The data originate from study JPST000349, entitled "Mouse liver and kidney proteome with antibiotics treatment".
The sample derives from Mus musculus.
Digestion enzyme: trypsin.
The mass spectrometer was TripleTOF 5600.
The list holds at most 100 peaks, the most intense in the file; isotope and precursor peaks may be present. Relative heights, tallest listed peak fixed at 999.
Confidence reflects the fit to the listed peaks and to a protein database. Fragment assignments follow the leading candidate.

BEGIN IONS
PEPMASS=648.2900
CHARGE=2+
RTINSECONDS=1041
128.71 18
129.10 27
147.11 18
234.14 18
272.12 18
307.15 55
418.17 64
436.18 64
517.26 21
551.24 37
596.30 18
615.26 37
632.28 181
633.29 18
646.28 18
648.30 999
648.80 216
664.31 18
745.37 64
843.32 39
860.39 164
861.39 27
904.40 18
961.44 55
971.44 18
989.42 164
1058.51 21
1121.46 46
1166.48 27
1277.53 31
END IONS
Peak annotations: {"147.11": "y1", "307.15": "y2", "436.18": "y3", "517.26": "b4", "632.28": "b5", "745.37": "b6", "860.39": "b7", "989.42": "b8", "646.28": "y5-H2O", "1121.46": "y9-H2O", "615.26": "b5-NH3", "971.44": "b8-H2O", "961.44": "a8", "633.29": "b5 M+1", "861.39": "b7 M+1"}
Interpretation: RTC(+57.02)VDIDEC(+57.02)K (almost certain, 99%)
Modified residues: carbamidomethylation on C3 and carbamidomethylation on C9 | Calculated monoisotopic mass: 1294.5646 Da | Cleavages seen: 6 of 9 | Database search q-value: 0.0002 | Protein match: Low-density lipoprotein receptor-related protein 2 (Lrp2, A2ARV4) | Stretches of unproven order: R1-V4